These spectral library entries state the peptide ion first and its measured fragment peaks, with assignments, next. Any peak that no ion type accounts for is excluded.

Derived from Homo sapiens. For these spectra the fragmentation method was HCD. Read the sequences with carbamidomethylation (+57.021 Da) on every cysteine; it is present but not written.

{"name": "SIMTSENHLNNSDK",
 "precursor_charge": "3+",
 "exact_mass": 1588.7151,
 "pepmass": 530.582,
 "mass": [110.072, 129.103, 130.087, 147.114, 171.077, 173.130, 189.088, 201.125, 205.101, 215.086, 233.096, 262.141, 331.126, 332.165, 349.175, 463.217, 471.231, 560.232, 577.262, 579.270, 612.285, 629.791, 630.293, 686.304, 690.346, 695.312, 695.812, 827.406, 941.452, 1157.528, 1158.538],
 "ab": [7, 19, 7, 12, 1, 100, 3, 18, 5, 1, 5, 5, 1, 1, 5, 6, 2, 4, 13, 2, 2, 2, 2, 1, 15, 2, 2, 6, 4, 3, 3],
 "ion": ["imm H", "y1-H2O", "y1-NH3", "y1", "int TS-H2O", "a2", "int TS", "b2", "int MT-CO", "int MT-H2O", "int MT", "y2", "int SEN", "b3", "y3", "y4", "y8++", "y5-NH3", "y5", "y10++", "b11-H2O++", "y11++", "y11++ iso1", "y12-H2O++", "y6", "y12++", "y12++ iso1", "y7", "y8", "y10", "y10 iso1"]}
Confidence in the match: secure, 99%

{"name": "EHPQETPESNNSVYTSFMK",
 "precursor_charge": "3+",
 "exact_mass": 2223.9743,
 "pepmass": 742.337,
 "mass": [120.082, 129.104, 130.088, 136.077, 147.114, 199.110, 202.084, 226.121, 227.105, 249.101, 267.111, 278.156, 316.127, 355.162, 425.226, 456.213, 492.223, 512.258, 603.260, 613.308, 621.268, 632.270, 666.783, 667.281, 675.785, 676.291, 682.313, 704.304, 722.317, 752.352, 776.371, 875.442, 930.410, 948.412, 962.471, 1017.433, 1035.445, 1059.498, 1076.521, 1131.489, 1149.483, 1190.552, 1260.564],
 "ab": [7, 12, 7, 13, 14, 10, 9, 13, 17, 19, 27, 9, 6, 12, 9, 18, 6, 17, 8, 32, 14, 9, 16, 16, 10, 10, 9, 34, 43, 8, 100, 39, 7, 21, 34, 8, 14, 7, 16, 6, 10, 7, 6],
 "ion": ["imm F", "y1-H2O", "y1-NH3", "imm Y", "y1", "int TP", "int SN", "int PQ", "int PE", "b2-H2O", "b2", "y2", "int SNN", "int PQE", "y3", "int PQET", "b4", "y4", "b5-H2O", "y5", "b5", "b11++", "b12-H2O++", "b12-NH3++", "b12++", "b12++ iso1", "int PQETPE", "b6-H2O", "b6", "y13++", "y6", "y7", "b8-H2O", "b8", "y8", "b9-H2O", "b9", "y9-NH3", "y9", "b10-H2O", "b10", "y10", "y11-NH3"]}
Confidence in the match: secure, 99%

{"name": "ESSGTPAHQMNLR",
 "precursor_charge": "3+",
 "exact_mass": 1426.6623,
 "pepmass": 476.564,
 "mass": [110.072, 141.103, 145.062, 159.078, 169.099, 175.120, 189.087, 199.073, 209.105, 228.099, 246.110, 266.127, 286.104, 288.205, 306.158, 385.221, 399.708, 402.249, 434.218, 435.226, 444.172, 483.754, 533.290, 553.783, 644.326, 661.349, 798.410, 869.448, 966.495],
 "ab": [42, 10, 6, 12, 4, 25, 4, 15, 18, 13, 8, 11, 4, 9, 9, 7, 37, 22, 7, 7, 9, 23, 64, 6, 20, 100, 42, 22, 14],
 "ion": ["imm H", "int PA-CO", "int SG", "int GT", "int PA", "y1", "a2", "b2-H2O", "int AH", "int SGT-H2O", "int SGT", "int HQ", "b3-H2O", "y2", "int PAH", "y3-NH3", "y6++", "y3", "int PAHQ", "y7++", "b5-H2O", "y8++", "y4", "y10-H2O++", "y5-NH3", "y5", "y6", "y7", "y8"]}
Confidence in the match: secure, 99%